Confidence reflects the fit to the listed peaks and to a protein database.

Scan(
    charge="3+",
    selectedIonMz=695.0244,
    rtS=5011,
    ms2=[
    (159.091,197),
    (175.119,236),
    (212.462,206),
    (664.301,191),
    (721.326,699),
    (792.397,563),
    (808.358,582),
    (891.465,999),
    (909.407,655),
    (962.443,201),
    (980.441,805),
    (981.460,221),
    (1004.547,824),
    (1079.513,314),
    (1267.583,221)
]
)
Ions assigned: 175.119 (y1 +R) | 664.301 (y5) | 721.326 (y6 +G) | 808.358 (y7 +S) | 909.407 (y8 +T) | 980.441 (y9 +A) | 1079.513 (y10 +V) | 792.397 (b8) | 891.465 (b9 +V) | 1004.547 (b10 +L) | 962.443 (y9-H2O) | 159.091 (W immonium)
Matches:
1. AAVEHGINVLVATSGWSSER [0.90]
Modified residues: none
Calculated mass: 2082.0494 Da
Precursor error: +0.9 ppm
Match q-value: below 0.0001
Source protein: 4-hydroxy-tetrahydrodipicolinate reductase (dapB, A0AAJ5V9J9)

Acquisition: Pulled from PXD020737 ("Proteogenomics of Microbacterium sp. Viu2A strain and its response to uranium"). Sample source (organism): Microbacterium sp. Proteins separated briefly by SDS-PAGE, excised as polyacrylamide bands, trypsin-digested; peptides analysed by nanoLC-MS/MS on a Q Exactive HF with a 180-min gradient. Experimental condition: strain: Viu2A. Protease used: trypsin. MS/MS acquired on Q Exactive HF.